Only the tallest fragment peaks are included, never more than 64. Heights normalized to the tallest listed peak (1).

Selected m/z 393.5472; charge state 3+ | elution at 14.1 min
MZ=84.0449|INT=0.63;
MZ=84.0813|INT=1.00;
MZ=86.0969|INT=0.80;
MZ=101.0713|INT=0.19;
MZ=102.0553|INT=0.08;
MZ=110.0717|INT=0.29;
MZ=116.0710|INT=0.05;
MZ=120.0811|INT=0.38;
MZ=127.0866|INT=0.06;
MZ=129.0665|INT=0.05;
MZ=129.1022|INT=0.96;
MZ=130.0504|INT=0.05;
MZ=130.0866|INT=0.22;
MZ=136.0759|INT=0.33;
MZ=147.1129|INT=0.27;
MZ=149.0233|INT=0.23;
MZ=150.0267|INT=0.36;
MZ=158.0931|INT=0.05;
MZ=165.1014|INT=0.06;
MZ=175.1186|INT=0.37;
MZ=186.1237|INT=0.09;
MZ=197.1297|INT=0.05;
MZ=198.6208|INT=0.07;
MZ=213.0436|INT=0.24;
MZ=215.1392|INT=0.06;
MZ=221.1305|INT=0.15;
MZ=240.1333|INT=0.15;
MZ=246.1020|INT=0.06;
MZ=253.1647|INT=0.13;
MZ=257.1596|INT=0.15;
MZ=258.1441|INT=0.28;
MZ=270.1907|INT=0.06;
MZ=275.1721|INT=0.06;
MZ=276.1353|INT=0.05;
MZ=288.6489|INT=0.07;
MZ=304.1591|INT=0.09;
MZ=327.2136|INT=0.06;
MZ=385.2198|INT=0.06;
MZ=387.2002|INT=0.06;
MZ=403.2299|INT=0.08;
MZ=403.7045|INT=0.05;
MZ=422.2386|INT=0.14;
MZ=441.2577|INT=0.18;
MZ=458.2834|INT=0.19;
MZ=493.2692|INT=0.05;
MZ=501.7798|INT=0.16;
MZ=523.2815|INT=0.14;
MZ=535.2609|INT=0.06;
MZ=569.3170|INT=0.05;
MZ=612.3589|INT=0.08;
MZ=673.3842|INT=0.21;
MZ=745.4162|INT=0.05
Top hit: LRGNQSTFQK
Est. probability: 0.99
Calculated mass: 1177.6204 Da
Mass error: -0.5 ppm
Matched intensity: 60%
Backbone bonds with an ion: 8 of 9
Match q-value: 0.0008
Protein match: FUN14 domain-containing protein 1 (DPMN_135017, A0A9D4FXA8)
Species: Dreissena polymorpha
Order taken from the database: L1-R2
Ions assigned: 84.0813 -> imm. K-NH3 | 129.1022 -> y1-H2O+ | 86.0969 -> imm. L/I | 84.0449 -> imm. Q-NH3 | 120.0811 -> imm. F | 258.1441 -> y2-NH3+ | 147.1129 -> y1+ | 130.0866 -> y1-NH3+ | 101.0713 -> imm. Q | 441.2577 -> b4+ | 257.1596 -> y2-H2O+ | 221.1305 -> b4++ | 422.2386 -> y3+ | 523.2815 -> y4+ | 253.1647 -> b2-NH3+ | 327.2136 -> b3+ | 127.0866 -> b2-NH3++ | 275.1721 -> y2+ | 270.1907 -> b2+ | 569.3170 -> b5+

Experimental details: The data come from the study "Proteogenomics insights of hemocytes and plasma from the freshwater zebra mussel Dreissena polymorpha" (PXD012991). The sample was sourced from Dreissena polymorpha. Proteins run briefly into SDS-PAGE, excised as a single band, trypsin digested; peptides analysed by LC-MS/MS on a Q Exactive HF. Cleavage enzyme: trypsin.